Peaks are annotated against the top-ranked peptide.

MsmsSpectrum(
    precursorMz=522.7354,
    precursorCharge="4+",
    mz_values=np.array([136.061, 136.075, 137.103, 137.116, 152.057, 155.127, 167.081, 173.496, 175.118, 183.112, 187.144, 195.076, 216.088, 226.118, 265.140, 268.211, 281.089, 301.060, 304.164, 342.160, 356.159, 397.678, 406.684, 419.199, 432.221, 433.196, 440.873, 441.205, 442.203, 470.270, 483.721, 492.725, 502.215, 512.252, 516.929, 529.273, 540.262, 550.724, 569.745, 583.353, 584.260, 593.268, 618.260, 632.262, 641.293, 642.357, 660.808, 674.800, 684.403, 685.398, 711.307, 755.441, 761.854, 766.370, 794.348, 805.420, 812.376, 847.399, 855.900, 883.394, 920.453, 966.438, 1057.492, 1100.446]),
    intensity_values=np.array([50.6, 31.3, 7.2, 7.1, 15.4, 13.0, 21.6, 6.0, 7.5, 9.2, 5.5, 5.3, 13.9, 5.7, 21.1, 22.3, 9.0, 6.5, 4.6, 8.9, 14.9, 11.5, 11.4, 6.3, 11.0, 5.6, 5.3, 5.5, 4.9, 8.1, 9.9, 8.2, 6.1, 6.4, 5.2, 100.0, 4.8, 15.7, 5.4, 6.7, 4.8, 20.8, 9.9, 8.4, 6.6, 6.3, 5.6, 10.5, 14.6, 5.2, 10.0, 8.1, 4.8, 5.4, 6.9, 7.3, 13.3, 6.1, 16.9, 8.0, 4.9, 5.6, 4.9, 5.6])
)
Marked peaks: 175.118 -> y1, 304.164 -> y2, 432.221 -> y3, 529.273 -> y4, 265.140 -> y4^2, 642.357 -> y5, 805.420 -> y6, 920.453 -> y7, 1057.492 -> y8, 641.293 -> y10^2, 761.854 -> y13^2, 812.376 -> y14^2, 855.900 -> y15^2, 281.089 -> b2, 512.252 -> y4-17, 183.112 -> b2-98, 593.268 -> b12-98^2, 674.800 -> b13-98^2, 226.118 -> int. PQ, 136.075 -> imm Y
Rank 1: LS(+79.97)PSTSGPHSHDYLPQER 98%
Mods: phosphorylation on S2; Formula: C86H131N26O33P; Calculated mass: 2086.9109 Da; Precursor mass error: +0.7 ppm; Intensity explained: 42%; Protein match: Helicase MOV-10 (MOV10, Q9HCE1); Stretches of unproven order: L1-S2, S6-P8, H9-S10

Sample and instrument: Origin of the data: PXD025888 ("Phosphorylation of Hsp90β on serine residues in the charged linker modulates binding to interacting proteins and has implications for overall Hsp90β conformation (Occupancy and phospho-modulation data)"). Sampled organism(s): Homo sapiens. Instrument: Orbitrap Fusion.